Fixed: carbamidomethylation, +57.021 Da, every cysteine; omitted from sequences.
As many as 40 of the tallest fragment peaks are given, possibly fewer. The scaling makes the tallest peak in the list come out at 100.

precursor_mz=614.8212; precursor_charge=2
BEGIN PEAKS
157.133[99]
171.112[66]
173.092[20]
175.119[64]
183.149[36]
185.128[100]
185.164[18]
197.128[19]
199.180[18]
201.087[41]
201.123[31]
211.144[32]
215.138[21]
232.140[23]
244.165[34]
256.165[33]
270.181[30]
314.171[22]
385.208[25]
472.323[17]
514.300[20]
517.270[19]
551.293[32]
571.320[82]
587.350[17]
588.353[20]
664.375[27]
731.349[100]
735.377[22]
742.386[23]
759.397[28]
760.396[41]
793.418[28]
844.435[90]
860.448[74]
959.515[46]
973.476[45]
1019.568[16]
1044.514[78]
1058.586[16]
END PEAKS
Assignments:
y1 +R	175.12
y4 +PLE	514.30
y5 +G	571.32
y6 +C	731.35
y7 +L	844.44
y8 +E	973.48
y9 +A	1044.51
b2 +AL	185.13
b3 +A	256.17
b4 +E	385.21
a2	157.13
int(AE-CO)	173.09
int(PL-CO)	183.15
int(AE)	201.09
int(PL)	211.14
int(LAE)	314.17
Putative peptide: ALAELCGPLER (confidence 99%)
Monoisotopic mass: 1227.6282 Da
Explained intensity: 56%
Source protein: Glyoxalase-like domain-containing protein (SPO1106, Q5LUE8)
Protein positions: 166-176
Species: Ruegeria pomeroyi
Order taken from the database: A1-L2, P8-E10

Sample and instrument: The study's record names Alteromonas macleodii and Ruegeria pomeroyi DSS-3. Enzymatic digestion was performed using trypsin. Spectrometer: Orbitrap Fusion.